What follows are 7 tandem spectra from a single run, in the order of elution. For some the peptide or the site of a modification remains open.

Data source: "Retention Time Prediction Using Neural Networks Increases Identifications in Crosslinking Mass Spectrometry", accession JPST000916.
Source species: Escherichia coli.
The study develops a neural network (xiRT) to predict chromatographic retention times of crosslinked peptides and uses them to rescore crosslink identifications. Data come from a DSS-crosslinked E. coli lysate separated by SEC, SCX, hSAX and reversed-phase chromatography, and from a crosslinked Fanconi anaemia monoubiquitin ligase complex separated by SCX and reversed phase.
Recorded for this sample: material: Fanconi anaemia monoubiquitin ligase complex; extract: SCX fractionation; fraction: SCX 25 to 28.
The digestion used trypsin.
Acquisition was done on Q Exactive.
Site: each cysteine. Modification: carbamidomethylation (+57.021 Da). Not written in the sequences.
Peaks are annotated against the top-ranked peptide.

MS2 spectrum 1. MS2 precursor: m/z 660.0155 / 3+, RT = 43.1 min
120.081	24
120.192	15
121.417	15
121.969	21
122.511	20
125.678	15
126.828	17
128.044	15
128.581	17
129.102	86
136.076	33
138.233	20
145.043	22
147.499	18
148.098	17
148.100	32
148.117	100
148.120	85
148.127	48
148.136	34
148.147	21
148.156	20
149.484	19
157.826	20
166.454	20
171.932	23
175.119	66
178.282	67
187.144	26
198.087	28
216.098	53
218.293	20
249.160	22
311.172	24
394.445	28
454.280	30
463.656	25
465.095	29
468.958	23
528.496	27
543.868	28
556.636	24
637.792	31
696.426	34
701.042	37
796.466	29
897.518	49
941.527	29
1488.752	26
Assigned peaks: y1-18 at 129.102 | imm. Y at 136.076 | b2-18 at 198.087 | b2 at 216.098 | b3-18 at 311.172 | y4 at 454.280 | y8 at 796.466 | y9 at 897.518
Candidate peptides:
#1 NTLLYTEM[Oxidation]VTTGAIIHGK 0.60

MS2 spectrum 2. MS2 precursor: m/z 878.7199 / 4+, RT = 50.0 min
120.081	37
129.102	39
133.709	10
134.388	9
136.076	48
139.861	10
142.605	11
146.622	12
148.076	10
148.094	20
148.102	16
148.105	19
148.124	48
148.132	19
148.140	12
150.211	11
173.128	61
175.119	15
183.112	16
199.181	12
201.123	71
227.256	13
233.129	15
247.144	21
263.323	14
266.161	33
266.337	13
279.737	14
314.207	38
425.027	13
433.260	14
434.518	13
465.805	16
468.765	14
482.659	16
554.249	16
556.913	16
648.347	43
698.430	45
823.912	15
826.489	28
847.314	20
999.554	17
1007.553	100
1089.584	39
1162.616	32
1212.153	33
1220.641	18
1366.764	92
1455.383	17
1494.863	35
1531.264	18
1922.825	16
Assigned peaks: no assignments
Candidate peptides: no confident match

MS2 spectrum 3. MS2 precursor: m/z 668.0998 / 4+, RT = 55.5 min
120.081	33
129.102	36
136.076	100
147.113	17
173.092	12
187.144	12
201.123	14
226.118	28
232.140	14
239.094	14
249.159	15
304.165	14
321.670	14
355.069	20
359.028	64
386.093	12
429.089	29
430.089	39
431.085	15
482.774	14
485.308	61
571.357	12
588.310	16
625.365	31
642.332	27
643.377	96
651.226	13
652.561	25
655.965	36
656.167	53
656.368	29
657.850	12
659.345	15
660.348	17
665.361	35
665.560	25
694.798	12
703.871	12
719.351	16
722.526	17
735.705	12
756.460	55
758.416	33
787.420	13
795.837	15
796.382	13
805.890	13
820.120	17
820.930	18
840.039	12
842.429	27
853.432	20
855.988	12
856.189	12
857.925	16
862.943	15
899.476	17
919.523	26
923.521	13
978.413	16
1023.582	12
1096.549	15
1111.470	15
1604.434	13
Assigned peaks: imm. F at 120.081 | y1-18 at 129.102 | imm. Y at 136.076 | y1 at 147.113 | a2 at 173.092 | internal VGF at 304.165 | y4 at 485.308 | y6-18 at 625.365 | y6 at 643.377 | y7 at 756.460 | y8 at 919.523 | b8 at 978.413
Candidate peptides:
#1 EAFGCREQDKIVGFLYLGTPQLK 0.90
Modified residues: only the fixed ones

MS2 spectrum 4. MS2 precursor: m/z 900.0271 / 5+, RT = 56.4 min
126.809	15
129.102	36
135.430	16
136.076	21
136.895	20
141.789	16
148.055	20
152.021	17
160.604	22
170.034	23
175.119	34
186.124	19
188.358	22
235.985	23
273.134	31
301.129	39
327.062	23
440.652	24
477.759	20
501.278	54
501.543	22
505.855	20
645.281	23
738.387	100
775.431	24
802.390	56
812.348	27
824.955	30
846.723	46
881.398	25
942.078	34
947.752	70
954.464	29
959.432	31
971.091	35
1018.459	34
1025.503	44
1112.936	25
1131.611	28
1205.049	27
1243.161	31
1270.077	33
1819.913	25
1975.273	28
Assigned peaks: no assignments
Candidate peptides: no reliable match

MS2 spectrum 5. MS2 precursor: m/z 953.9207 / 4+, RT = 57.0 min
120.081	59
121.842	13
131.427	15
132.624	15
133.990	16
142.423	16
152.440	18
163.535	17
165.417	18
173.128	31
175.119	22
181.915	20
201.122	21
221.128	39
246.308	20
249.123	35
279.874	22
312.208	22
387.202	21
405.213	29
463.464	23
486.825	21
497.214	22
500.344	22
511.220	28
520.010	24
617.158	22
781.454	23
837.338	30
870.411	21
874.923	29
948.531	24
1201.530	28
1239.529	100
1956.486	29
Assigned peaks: no assignments
Candidate peptides: no confident match

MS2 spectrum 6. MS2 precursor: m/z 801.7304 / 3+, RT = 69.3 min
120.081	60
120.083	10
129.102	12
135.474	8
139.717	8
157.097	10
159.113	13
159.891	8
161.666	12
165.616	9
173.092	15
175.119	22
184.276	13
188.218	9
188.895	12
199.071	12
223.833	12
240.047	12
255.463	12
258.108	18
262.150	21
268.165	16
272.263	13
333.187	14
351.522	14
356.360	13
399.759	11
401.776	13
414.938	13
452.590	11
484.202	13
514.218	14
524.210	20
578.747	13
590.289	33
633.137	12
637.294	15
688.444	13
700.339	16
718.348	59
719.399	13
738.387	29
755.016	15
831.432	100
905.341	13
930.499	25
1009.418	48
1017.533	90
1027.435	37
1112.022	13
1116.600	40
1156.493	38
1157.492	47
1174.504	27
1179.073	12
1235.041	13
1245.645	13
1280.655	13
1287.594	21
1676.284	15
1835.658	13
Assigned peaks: no assignments
Candidate peptides: unidentified

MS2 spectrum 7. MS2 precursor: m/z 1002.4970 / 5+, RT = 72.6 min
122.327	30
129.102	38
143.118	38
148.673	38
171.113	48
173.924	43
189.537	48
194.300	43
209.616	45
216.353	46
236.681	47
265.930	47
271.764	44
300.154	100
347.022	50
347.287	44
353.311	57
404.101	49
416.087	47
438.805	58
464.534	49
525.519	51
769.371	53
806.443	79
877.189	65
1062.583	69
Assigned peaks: no assignments
Candidate peptides: none found